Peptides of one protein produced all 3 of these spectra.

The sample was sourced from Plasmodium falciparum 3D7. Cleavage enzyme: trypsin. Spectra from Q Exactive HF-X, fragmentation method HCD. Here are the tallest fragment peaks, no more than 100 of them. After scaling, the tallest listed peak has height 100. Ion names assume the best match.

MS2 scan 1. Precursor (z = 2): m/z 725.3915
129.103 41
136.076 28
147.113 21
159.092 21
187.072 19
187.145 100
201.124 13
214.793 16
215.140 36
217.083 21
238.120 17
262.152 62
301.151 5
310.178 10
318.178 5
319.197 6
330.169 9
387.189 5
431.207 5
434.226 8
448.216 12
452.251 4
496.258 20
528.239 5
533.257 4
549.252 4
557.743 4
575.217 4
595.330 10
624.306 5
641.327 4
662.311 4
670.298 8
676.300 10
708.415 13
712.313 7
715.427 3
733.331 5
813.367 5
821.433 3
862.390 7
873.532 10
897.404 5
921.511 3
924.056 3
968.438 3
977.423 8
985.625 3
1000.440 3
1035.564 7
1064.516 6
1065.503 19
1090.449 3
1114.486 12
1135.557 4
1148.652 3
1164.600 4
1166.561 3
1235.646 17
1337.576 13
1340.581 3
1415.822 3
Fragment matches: y1 147.113, y2 310.178, y3 496.258, y4 595.330, y5 708.415, y7 921.511, y8 1035.564, y9 1164.600, y10 1235.646, b2 215.140, y1-H2O 129.103, a2 187.145, imm. Y 136.076, imm. W 159.092
Sequences that fit:
  TIAENNVLVWYK (0.99)

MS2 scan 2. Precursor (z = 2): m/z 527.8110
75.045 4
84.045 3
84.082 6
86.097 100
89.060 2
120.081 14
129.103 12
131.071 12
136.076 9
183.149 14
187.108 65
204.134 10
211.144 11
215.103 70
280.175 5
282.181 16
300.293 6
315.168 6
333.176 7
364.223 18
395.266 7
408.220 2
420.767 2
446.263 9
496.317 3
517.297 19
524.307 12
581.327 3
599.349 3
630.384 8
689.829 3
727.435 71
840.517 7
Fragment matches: y2 204.134, y3 333.176, y4 446.263, y5 517.297, y6 630.384, y7 727.435, y7^2+ 364.223, y8 840.517, y8^2+ 420.767, b2 215.103, y1-H2O 129.103, y3-H2O 315.168, a2 187.108, int. IP-CO 183.149, int. IP 211.144, int. PLA 282.181, int. IPLA 395.266, int. PLALE 524.307, int. PLALEG 581.327, imm. E-H2O 84.045, imm. K-NH3 84.082, imm. L/I 86.097
Sequences that fit:
  DVIPLALEGK (0.99)

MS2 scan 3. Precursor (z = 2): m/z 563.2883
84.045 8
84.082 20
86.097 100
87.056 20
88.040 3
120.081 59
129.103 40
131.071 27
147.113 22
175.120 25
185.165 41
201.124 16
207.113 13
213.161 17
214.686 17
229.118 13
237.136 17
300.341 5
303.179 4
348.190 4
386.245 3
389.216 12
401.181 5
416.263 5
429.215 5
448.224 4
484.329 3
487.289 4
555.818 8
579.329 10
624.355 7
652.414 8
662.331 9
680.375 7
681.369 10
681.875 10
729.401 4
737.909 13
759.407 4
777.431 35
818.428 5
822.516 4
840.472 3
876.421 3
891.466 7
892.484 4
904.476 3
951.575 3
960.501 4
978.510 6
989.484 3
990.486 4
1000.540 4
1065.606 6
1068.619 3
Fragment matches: y1 175.120, y2 303.179, y3 416.263, y4 579.329, y5 680.375, y6 777.431, y6^2+ 389.216, y7 891.466, y8 978.510, y6-H2O 759.407, y8-H2O 960.501, a2 207.113, imm. Q-NH3 84.045, imm. L/I 86.097, imm. N 87.056, imm. F 120.081
Sequences that fit:
  FSNPTYIQR (0.99)

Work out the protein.
ATP-dependent RNA helicase DRS1, putative (PF3D7_1251500, A0A144A382).

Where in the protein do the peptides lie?
FSNPTYIQR (107-115), DVIPLALEGK (116-125), TIAENNVLVWYK (517-528).

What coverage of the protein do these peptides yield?
Covered residues: 31/705 (4%).